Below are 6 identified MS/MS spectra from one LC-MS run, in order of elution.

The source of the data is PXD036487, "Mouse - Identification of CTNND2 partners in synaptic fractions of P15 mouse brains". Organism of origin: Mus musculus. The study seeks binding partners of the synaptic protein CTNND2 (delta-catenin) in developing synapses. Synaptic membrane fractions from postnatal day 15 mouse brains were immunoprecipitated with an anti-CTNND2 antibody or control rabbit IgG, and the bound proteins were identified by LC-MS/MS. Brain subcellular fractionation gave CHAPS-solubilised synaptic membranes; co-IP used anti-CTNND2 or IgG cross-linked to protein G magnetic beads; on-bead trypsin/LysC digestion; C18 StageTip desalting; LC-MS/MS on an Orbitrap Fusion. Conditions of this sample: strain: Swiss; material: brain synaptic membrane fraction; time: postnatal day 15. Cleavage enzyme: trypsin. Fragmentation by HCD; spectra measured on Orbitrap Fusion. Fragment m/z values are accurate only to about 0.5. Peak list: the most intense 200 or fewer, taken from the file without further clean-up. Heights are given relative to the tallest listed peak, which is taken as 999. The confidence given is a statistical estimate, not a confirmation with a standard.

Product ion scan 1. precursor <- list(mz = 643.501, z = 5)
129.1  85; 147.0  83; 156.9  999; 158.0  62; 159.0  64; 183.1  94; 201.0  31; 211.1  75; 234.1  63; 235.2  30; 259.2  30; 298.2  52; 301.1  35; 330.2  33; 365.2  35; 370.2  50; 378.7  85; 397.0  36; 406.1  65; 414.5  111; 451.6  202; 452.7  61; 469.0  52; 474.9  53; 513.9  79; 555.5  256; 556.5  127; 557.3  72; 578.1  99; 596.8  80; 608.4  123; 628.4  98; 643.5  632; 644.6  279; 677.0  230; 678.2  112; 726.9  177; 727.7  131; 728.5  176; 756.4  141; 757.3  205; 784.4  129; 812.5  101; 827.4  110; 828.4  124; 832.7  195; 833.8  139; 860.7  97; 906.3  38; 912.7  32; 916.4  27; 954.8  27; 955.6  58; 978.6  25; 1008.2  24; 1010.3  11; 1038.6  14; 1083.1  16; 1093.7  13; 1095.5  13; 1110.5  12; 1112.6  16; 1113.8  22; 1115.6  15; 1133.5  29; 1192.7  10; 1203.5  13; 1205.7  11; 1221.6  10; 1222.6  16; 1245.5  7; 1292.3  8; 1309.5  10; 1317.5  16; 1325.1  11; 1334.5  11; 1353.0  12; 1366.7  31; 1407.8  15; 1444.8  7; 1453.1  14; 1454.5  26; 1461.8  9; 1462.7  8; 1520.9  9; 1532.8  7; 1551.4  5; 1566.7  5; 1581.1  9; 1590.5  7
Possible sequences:
#1 GKGHSGSSEESSDSEEEAAPAASAAQAKPALEK (very likely, 90%)
Neutral mass: 3212.469 Da
Marked peaks: 129.1 y1-H2O, 147.0 y1, 234.1 b5^2+, 259.2 y2-NH3, 378.7 y7^2+, 414.5 b9^2+, 513.9 y10^2+, 628.4 y13^2+ or y19^3+, 677.0 y14^2+, 756.4 y7, 812.5 y17^2+, 827.4 b9, 860.7 b17^2+, 955.6 y9, 1113.8 y11

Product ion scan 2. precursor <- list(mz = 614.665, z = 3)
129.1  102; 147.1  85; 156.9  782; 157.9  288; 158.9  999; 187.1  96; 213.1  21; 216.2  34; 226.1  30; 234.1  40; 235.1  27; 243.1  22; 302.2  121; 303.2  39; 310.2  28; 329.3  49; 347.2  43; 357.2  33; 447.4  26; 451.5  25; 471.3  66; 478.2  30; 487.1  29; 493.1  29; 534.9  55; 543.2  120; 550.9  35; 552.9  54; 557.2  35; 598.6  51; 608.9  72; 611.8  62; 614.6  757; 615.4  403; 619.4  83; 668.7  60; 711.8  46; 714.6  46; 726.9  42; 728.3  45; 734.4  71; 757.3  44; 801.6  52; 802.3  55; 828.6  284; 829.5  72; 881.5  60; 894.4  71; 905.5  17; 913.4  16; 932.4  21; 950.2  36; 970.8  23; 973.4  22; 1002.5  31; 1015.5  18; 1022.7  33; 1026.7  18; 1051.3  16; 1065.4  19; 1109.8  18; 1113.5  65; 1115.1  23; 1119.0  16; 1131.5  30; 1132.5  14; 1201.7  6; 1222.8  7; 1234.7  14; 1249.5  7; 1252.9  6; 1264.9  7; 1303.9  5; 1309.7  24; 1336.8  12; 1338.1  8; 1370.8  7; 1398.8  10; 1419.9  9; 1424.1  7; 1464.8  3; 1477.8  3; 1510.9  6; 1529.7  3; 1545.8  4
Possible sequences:
#1 SVSTMNLSKHVDPVISK (near certain, 99%)
Neutral mass: 1840.973 Da
Marked peaks: 129.1 y1-H2O, 147.1 y1, 158.9 a2, 187.1 b2, 216.2 y2-H2O, 234.1 y2, 347.2 y3, 478.2 a5, 543.2 y5 or b10^2+, 608.9 precursor-H2O^3+, 611.8 y11^2+, 734.4 y13^2+, 757.3 y7, 802.3 b8-H2O, 828.6 y15^2+, 894.4 y8, 1022.7 y9, 1336.8 y12

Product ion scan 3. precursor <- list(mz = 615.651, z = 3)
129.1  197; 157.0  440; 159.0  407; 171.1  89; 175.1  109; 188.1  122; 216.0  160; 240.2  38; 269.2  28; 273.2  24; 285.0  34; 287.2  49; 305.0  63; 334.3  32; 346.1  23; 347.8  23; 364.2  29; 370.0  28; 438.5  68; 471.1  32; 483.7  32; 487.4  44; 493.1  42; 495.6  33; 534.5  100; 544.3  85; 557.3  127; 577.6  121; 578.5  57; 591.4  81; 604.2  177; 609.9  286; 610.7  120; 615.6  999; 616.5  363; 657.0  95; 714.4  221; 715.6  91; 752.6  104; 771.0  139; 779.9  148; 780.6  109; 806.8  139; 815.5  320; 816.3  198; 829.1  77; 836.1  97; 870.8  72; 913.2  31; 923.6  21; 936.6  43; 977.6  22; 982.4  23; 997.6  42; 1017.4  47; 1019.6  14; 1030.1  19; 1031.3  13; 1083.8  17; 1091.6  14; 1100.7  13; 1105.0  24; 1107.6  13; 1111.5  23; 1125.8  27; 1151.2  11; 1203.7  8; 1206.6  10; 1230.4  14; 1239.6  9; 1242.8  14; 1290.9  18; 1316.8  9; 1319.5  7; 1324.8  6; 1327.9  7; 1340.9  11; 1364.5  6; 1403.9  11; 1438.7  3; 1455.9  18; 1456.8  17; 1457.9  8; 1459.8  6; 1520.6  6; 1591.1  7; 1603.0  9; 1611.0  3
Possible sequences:
#1 NTAMDAQEALARRLER (near certain, 99%)
Neutral mass: 1843.931 Da
Marked peaks: 157.0 y1-H2O, 175.1 y1, 188.1 a2, 216.0 b2, 269.2 b3-H2O, 438.5 y11^3+, 493.1 y8^2+, 544.3 y14^3+, 557.3 y9^2+, 577.6 y15^3+, 604.2 b6, 609.9 precursor-H2O^3+, 657.0 y11^2+, 714.4 y12^2+, 779.9 y13^2+, 806.8 y14-H2O^2+ or y14-NH3^2+, 815.5 y14^2+, 836.1 b15^2+

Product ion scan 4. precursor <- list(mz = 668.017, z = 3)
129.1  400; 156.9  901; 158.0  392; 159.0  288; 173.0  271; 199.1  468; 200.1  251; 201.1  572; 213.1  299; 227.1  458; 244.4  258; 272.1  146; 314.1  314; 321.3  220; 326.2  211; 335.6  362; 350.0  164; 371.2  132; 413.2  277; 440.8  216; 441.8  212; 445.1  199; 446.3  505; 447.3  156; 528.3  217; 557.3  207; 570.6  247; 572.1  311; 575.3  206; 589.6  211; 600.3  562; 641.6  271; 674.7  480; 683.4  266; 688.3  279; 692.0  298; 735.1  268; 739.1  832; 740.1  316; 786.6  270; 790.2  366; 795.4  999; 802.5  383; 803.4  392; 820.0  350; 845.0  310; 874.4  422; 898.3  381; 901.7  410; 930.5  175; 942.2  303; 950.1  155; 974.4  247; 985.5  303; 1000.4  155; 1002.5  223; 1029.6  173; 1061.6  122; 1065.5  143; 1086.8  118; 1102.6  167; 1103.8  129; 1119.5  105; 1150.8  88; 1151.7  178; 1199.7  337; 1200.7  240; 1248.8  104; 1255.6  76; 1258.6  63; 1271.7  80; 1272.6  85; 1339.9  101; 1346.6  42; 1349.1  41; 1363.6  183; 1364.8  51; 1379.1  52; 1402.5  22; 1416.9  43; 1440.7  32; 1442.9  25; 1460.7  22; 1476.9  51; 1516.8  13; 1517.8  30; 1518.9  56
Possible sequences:
#1 AELVLIDEDDEKSLREK (very likely, 95%)
Neutral mass: 2001.029 Da
Marked peaks: 129.1 y1-H2O, 173.0 a2, 201.1 b2, 314.1 b3, 335.6 y8^3+, 413.2 b4, 528.3 y4-NH3, 557.3 b10^2+, 739.1 y12^2+, 795.4 y13^2+, 845.0 y14^2+, 901.7 y15^2+, 1102.6 y9-NH3, 1119.5 y9, 1248.8 y10, 1346.6 y11-NH3, 1363.6 y11, 1364.8 y11 isotope, 1440.7 b13-NH3, 1476.9 y12

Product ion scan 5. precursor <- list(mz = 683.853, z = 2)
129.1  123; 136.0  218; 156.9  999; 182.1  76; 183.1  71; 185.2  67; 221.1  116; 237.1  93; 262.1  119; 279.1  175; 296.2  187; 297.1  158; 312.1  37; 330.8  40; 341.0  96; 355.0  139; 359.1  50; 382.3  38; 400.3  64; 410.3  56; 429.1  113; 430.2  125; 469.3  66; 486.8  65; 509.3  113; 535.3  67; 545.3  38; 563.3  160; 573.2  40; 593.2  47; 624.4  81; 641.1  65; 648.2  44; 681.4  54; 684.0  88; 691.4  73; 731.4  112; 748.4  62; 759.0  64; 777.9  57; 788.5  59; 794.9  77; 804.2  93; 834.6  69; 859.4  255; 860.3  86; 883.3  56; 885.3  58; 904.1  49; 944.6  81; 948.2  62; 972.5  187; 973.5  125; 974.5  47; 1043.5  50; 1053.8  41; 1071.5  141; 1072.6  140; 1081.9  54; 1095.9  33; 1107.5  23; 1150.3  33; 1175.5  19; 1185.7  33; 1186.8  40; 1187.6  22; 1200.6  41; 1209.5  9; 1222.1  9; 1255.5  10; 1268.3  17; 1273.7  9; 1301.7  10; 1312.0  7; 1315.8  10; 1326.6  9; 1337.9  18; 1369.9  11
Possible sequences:
#1 KDGVYPAQLVNY (near certain, 99%)
Neutral mass: 1365.691 Da
Marked peaks: 136.0 imm Y, 182.1 y1, 279.1 y2-NH3, 296.2 y2, 382.3 b4-H2O, 400.3 b4, 430.2 b8^2+, 535.3 a5, 545.3 b5-H2O, 563.3 b5, 731.4 b7, 859.4 b8, 860.3 b8 isotope, 972.5 b9, 973.5 b9 isotope, 1043.5 a10, 1071.5 b10, 1185.7 b11

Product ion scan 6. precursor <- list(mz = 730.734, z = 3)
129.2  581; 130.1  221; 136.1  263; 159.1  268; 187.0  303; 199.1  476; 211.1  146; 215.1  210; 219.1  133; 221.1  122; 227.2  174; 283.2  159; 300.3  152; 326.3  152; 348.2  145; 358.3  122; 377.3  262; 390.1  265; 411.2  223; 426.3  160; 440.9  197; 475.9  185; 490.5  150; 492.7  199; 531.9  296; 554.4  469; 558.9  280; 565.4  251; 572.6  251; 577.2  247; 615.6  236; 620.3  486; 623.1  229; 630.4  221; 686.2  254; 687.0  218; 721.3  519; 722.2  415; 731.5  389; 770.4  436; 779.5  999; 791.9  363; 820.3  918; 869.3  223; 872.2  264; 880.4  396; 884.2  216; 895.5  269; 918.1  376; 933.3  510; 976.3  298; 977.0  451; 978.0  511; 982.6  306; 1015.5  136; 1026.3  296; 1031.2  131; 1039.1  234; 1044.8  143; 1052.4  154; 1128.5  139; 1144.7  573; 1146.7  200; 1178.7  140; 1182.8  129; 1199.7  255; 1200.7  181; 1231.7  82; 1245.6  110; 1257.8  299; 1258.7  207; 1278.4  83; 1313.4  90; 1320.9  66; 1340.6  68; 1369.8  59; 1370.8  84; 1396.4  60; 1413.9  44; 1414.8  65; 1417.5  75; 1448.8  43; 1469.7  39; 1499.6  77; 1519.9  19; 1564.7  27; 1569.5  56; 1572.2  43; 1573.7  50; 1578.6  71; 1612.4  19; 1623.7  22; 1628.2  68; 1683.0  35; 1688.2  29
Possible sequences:
#1 LIQAVRDNSFLIVTGNTGSGK (near certain, 99%)
Neutral mass: 2189.180 Da
Marked peaks: 129.2 y1-H2O, 199.1 a2, 227.2 b2, 348.2 y4, 426.3 b4, 572.6 b10^2+, 620.3 y7, 686.2 b12^2+, 721.3 y8, 779.5 b7-NH3, 820.3 y9, 933.3 y10, 982.6 y19^2+, 1039.1 y20^2+, 1144.7 b10, 1257.8 b11, 1258.7 b11 isotope, 1370.8 b12, 1469.7 b13